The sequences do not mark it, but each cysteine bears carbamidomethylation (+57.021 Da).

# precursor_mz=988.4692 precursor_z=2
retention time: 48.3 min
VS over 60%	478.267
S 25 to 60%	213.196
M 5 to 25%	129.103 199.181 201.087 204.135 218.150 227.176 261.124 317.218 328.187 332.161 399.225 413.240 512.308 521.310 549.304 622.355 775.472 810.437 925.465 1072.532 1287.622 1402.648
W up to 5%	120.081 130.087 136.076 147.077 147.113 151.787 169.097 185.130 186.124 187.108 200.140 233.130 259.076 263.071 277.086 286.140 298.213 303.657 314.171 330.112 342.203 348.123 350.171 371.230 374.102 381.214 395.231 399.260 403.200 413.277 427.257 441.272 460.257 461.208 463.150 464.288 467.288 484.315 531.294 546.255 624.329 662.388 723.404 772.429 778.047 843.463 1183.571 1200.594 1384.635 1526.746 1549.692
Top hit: LLAEM[Oxidation]DSQFDSTTGFLGK (prob. 99%)
Modified residues: oxidation on M5
Formula: C86H134N20O31S
Mass error: -0.3 ppm
Matched intensity: 38%
Bond coverage: 16 of 17
Protein: BET1 homolog (BET1, O15155)
Location: 63-80
Species: Homo sapiens
Order not fixed by the main ion series: none
Ion assignments: 204.135 -> y2 | 227.176 -> b2 | 199.181 -> a2 | 317.218 -> y3 | 1072.532 -> y10 | 925.465 -> y9 | 810.437 -> y8 | 622.355 -> y6 | 129.103 -> y1-18 | 521.310 -> y5 | 1287.622 -> y12 | 1402.648 -> y13 | 147.113 -> y1 | 120.081 -> immonium F | 298.213 -> b3 | 463.150 -> int AEM[Oxidation]D | 1200.594 -> y11 | 348.123 -> int AEM[Oxidation] | 723.404 -> y7 | 1183.571 -> y11-17 | 314.171 -> int LAE | 1549.692 -> y14 | 427.257 -> b4 | 330.112 -> int AEM[Oxidation]-18 | 464.288 -> y4 | 399.260 -> a4 | 186.124 -> y2-18 | 461.208 -> int LAEM[Oxidation] | 1384.635 -> y13-18 | 130.087 -> y1-17 | 187.108 -> y2-17

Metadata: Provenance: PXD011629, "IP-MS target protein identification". Monoclonal antibodies were used to immunoprecipitate their target proteins from cell culture extracts, maize or zebrafish tissue lysates. The specific bands, identified by comparison with a negative antibody control on SDS-PAGE and Western blot, were excised and analysed by LC-MS/MS to identify the antigen. The sample: material: SDS-PAGE gel band of immunoprecipitate; treatment: immunoprecipitation with monoclonal antibody; extract: antibody pull-down, in-gel digest. Digested with trypsin. MS2 fragmentation method: HCD.